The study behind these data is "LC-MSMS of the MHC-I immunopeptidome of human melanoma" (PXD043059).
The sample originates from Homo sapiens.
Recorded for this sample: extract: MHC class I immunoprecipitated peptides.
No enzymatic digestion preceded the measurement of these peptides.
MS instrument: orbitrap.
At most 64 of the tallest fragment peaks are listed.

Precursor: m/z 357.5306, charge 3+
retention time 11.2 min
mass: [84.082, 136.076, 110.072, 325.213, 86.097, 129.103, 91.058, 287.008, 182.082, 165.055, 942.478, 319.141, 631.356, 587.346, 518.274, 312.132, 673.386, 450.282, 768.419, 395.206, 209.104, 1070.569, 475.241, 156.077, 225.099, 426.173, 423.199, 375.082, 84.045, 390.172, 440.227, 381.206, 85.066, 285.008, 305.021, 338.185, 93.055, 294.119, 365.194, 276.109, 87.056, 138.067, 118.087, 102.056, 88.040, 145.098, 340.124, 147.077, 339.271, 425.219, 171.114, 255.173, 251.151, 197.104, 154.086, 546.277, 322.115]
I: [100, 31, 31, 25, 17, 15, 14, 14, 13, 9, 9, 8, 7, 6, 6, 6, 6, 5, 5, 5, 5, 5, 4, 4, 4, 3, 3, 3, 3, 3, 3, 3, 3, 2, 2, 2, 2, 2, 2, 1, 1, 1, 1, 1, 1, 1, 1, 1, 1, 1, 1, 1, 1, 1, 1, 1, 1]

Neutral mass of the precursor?
Subtract 1.00728 from the m/z and multiply the result by 3: 1069.570 Da.

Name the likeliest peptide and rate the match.
KSSHLKAHY
Confidence: confident, 99%

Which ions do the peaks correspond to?
mz,ion
84.082,Imm-K-NH3
86.097,Imm-L/I
110.072,Imm-H
136.076,Imm-Y
182.082,y1
294.119,int SSH-H2O
312.132,int SSH
319.141,y2
338.185,int SHL
390.172,y3
423.199,b4-NH3
440.227,b4
450.282,int HLKA
518.274,y4
631.356,y5
768.419,y6
942.478,y8

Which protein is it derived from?
Krueppel-like factor 9 (KLF9, Q13886), residues 156 to 164.

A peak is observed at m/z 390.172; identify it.
The ion observed at m/z 390.172 is y3. It represents the last 3 residues (AHY), charge 1+.

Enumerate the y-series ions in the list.
y1, y2, y3, y4, y5, y6 and y8.